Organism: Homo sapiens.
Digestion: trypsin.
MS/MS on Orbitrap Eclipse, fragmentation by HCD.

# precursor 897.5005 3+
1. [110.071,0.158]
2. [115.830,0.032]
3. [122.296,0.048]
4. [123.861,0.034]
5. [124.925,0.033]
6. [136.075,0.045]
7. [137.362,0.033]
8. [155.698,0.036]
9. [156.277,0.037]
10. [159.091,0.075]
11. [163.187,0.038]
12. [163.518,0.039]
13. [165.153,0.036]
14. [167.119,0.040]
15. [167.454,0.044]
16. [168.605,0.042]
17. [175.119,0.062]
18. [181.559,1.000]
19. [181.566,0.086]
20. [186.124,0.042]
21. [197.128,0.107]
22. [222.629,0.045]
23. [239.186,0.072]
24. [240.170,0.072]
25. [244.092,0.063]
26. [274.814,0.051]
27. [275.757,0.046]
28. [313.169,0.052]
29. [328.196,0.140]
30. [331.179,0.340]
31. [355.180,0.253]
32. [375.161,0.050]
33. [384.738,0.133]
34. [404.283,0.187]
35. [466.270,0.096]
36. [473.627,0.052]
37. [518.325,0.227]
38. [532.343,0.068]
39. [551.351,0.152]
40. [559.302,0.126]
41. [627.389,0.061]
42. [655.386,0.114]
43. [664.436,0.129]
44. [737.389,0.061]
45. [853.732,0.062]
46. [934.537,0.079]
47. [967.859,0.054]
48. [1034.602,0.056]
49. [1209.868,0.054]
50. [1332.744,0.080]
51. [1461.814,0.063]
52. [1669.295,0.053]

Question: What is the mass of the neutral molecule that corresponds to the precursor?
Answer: Using (m/z − 1.00728) × 3, the mass is 2689.480 Da.

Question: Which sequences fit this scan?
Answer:
#1 (+304.21)-VNHLYADLQDALVILQLYER, probability 0.99

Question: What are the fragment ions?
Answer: 175.119 y1; 934.537 y7; 1332.744 y11; 404.283 b1; 518.325 b2; 655.386 b3; 328.196 b3++; 384.738 b4++; 466.270 b5++; 559.302 b7++; 737.389 b10++; 627.389 a3; 110.071 imm H; 136.075 imm Y

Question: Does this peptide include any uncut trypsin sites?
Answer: None.

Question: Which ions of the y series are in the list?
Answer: y1, y7 and y11.

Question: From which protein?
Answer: Plastin-3 (PLS3, P13797), residues 416 to 435.

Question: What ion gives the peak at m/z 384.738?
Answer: m/z 384.738: b4++, the first 4 residues (VNHL), charge 2+.